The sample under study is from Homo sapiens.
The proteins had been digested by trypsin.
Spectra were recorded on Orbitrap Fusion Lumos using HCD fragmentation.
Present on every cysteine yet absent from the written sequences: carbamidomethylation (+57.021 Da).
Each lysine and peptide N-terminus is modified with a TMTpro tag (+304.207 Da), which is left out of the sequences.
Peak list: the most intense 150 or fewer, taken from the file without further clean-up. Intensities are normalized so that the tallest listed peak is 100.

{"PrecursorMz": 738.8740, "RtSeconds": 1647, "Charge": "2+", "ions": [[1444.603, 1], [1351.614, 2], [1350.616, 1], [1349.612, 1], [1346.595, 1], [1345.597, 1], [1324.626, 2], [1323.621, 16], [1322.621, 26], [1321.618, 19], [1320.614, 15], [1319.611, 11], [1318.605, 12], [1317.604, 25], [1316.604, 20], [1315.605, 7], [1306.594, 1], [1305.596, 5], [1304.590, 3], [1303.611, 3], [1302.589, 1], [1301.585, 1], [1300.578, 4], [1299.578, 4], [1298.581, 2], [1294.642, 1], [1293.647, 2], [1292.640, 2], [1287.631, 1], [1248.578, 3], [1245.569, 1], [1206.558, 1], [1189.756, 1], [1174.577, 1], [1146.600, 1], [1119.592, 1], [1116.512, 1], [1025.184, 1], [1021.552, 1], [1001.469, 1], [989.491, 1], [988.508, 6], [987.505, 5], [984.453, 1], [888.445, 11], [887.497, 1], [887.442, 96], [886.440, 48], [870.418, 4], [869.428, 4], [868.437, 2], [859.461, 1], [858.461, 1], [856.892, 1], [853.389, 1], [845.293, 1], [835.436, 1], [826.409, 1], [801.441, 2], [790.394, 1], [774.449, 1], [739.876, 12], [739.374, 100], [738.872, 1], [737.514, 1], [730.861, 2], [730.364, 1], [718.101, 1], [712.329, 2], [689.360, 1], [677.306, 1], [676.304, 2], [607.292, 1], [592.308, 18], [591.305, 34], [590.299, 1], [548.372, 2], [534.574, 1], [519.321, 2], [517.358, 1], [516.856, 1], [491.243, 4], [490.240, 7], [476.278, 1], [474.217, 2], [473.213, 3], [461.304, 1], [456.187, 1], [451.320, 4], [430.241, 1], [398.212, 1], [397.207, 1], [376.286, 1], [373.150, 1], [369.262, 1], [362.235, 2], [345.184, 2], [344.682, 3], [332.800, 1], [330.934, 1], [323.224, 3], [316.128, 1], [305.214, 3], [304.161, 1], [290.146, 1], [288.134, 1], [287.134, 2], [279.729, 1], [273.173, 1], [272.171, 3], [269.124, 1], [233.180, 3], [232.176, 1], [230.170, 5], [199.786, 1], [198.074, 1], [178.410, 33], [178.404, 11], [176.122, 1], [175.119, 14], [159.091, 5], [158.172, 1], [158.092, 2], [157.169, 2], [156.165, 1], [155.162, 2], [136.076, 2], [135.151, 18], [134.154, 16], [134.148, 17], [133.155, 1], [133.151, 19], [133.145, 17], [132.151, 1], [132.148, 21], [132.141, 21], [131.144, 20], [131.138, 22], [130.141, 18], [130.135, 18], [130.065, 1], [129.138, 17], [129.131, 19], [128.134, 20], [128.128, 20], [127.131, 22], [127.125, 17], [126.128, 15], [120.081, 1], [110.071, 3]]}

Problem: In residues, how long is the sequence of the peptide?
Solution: Residue count: 10.

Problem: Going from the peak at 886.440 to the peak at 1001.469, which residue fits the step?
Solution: Observed difference: 115.029. Matching residue: aspartate (D). Residue mass: 115.027.

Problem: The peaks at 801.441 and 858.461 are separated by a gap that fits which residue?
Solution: Gap of 57.020 observed, consistent with residue mass 57.021 for glycine (G).

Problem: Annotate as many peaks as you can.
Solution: 175.119 is y1 +R | 304.161 is y2 +E | 490.240 is y3 +W | 676.304 is y5 +GE | 886.440 is y7 +PL | 1001.469 is y8 +D | 362.235 is b1 +G | 476.278 is b2 +N | 591.305 is b3 +D | 801.441 is b5 +PL | 858.461 is b6 +G | 987.505 is b7 +E | 158.092 is y1-NH3 | 287.134 is y2-NH3 | 473.213 is y3-NH3 | 868.437 is y7-H2O | 730.364 is parent-NH3^2+ | 738.872 is parent^2+ | 373.150 is int. GEW | 397.207 is int. PLGE | 712.329 is int. PLGEWE | 159.091 is immonium W | 305.214 is intact tag | 126.128 is reporter | 127.125 is reporter | 127.131 is reporter | 128.128 is reporter | 128.134 is reporter | 129.131 is reporter | 129.138 is reporter | 130.135 is reporter | 130.141 is reporter | 131.138 is reporter | 131.144 is reporter | 132.141 is reporter | 132.148 is reporter | 132.151 is reporter | 133.145 is reporter | 133.151 is reporter | 133.155 is reporter | 134.148 is reporter | 134.154 is reporter | 135.151 is reporter | 176.122 is y1 isotope | 491.243 is y3 isotope | 592.308 is b3 isotope | 677.306 is y5 isotope | 730.861 is parent-NH3^2+ isotope | 859.461 is b6 isotope | 988.508 is b7 isotope

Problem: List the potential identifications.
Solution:
- GNDPLGEWER: confident

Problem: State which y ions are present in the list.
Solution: y1, y2, y3, y5, y7 and y8.